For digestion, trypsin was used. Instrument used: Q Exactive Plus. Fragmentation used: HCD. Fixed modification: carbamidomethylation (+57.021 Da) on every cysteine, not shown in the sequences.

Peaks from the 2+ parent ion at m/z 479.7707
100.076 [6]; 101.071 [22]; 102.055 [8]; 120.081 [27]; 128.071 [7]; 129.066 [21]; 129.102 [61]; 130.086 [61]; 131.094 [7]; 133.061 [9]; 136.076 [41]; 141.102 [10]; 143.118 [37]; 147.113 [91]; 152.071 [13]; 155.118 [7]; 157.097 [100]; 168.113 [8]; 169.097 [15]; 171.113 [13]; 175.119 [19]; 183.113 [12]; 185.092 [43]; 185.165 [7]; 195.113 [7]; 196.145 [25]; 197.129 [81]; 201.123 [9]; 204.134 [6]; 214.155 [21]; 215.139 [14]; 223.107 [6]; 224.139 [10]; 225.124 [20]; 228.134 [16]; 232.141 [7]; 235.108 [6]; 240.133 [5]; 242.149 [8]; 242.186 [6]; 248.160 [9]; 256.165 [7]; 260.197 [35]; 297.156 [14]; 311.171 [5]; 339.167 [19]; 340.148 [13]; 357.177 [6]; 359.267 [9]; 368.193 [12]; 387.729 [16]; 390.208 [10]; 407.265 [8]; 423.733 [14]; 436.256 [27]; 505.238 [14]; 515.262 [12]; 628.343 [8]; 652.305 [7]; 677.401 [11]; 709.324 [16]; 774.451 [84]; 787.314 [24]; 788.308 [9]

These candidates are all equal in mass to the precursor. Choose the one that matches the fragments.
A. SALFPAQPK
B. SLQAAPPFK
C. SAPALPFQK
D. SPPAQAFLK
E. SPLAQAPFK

SPPAQAFLK, labeled D. b and y ion matches: 2 for A, 3 for B, 2 for C, 8 for D and 5 for E.

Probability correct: 99%
Identified fragments: 157.10: a2, 147.11: y1, 774.45: y7, 130.09: y1-NH3, 129.10: y1-H2O, 185.09: b2, 260.20: y2, 120.08: imm(F), 436.26: y8^2, 101.07: imm(Q), 387.73: y7^2, 297.16: PAQ internal, 368.19: PAQA internal, 515.26: PAQAF internal, 677.40: y6, 628.34: PAQAFL internal, 407.27: y3, 242.19: y2-H2O